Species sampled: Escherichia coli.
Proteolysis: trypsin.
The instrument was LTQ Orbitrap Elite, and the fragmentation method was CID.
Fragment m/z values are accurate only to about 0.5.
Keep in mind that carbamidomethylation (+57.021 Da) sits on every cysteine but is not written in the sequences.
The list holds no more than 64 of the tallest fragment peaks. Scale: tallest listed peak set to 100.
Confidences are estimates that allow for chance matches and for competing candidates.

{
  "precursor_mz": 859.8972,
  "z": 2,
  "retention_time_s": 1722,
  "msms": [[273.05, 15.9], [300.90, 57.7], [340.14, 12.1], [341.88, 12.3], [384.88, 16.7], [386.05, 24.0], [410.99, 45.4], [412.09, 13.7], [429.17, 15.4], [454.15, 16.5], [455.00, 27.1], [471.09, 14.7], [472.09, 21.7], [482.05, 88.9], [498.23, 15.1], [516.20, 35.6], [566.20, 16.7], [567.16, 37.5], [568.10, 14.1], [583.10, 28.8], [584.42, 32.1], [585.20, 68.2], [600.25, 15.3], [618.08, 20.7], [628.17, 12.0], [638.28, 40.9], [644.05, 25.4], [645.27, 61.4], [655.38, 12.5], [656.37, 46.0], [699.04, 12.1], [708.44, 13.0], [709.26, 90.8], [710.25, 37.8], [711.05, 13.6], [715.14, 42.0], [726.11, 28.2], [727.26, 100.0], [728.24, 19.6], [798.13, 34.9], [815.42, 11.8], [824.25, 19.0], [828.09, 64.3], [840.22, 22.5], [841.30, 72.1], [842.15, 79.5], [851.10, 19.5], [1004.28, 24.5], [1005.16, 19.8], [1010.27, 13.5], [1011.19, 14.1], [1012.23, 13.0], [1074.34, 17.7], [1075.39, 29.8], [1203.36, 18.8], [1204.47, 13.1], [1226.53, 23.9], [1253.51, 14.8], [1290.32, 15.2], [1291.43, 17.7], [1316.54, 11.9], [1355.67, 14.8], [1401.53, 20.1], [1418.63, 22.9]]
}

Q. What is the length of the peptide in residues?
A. A total of 15 residues.

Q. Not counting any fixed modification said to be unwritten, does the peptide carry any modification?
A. Yes, report oxidation on M8.

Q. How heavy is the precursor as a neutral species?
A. Mass (neutral) 1717.780 Da, computed as (m/z − 1.00728) × 2.

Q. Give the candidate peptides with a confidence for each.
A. HYQSGAAM[+15.9949]PDELQQK (99%)

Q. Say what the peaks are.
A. y5 at 645.27; y8 at 1004.28; y9 at 1075.39; y12 at 1290.32; y13 at 1418.63; b2 at 300.90; b6 at 644.05; b7 at 715.14; b10 at 1074.34; b12 at 1316.54; y3-NH3 at 386.05; y5-NH3 at 628.17; y7-NH3 at 840.22; y13-NH3 at 1401.53; b3-H2O at 410.99; a2 at 273.05; b3 or y7 2+ at 429.17; y4-H2O or b4-H2O at 498.23; y4 or b4 at 516.20; b11 or y11 at 1203.36; p-H2O 2+ at 851.10; y8 M+1 at 1005.16